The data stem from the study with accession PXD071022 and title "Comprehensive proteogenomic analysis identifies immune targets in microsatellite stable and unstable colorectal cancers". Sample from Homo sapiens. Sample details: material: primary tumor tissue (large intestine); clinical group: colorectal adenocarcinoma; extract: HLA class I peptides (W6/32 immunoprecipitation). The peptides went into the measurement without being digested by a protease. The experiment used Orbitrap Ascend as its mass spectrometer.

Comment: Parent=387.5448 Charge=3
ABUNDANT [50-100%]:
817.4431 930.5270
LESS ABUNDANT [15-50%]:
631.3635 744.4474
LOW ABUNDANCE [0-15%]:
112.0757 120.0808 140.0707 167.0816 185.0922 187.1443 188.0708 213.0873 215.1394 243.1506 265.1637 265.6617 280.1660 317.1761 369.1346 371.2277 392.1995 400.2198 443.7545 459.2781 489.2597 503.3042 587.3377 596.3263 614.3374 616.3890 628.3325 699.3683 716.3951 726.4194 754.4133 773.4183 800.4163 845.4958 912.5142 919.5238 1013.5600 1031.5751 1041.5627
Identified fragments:
489.26,y3+ +RQW
716.40,y5+ +AR
817.44,y6+ +T
930.53,y7+ +I
1031.58,y8+ +T
628.33,y4-NH3+
699.37,y5-NH3+
800.42,y6-NH3+
400.22,y6-H2O++
912.51,y7-H2O+
1013.56,y8-H2O+
213.09,b2-H2O+
187.14,int TI-CO
215.14,int TI
Peptide matches: {"ETITARRQW": "99%"}
Modifications: none; Formula: C50H81N17O15; Error: +2.4 ppm; Bond coverage: 5 of 8; Source protein: AT-rich interactive domain-containing protein 5B (ARID5B, Q14865); Residues: 366-374; Taxon: Homo sapiens; Order not shown by the fragments: A5-R6, R7-W9